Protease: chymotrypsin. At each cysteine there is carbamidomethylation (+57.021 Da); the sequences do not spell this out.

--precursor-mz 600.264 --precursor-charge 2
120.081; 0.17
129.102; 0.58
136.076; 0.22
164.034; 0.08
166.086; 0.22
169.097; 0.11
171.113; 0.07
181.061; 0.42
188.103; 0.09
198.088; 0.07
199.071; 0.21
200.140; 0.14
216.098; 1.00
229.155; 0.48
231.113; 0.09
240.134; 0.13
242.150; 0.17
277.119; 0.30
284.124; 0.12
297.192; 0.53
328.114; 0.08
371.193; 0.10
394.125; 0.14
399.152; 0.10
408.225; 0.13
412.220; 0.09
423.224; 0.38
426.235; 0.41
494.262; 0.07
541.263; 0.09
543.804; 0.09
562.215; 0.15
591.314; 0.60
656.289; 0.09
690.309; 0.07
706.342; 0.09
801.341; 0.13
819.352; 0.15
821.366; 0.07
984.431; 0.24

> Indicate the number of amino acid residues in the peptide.
The peptide has 10 residues.

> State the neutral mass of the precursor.
Mass (neutral) 1198.513 Da, computed as (m/z − 1.00728) × 2.

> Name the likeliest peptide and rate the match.
SQYDDPAKEF - high, 99%

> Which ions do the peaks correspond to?
120.081 (imm(F)), 136.076 (imm(Y)), 166.086 (y1), 169.097 (int. PA), 188.103 (a2), 198.088 (b2-18), 199.071 (b2-17), 200.140 (int. AK), 216.098 (b2), 277.119 (y2-18), 284.124 (int. DPA), 297.192 (int. PAK), 328.114 (int. DDP), 394.125 (int. YDD), 399.152 (int. DDPA), 412.220 (int. DPAK), 423.224 (y3), 426.235 (int. PAKE), 494.262 (y4), 591.314 (y5), 706.342 (y6), 821.366 (y7), 984.431 (y8)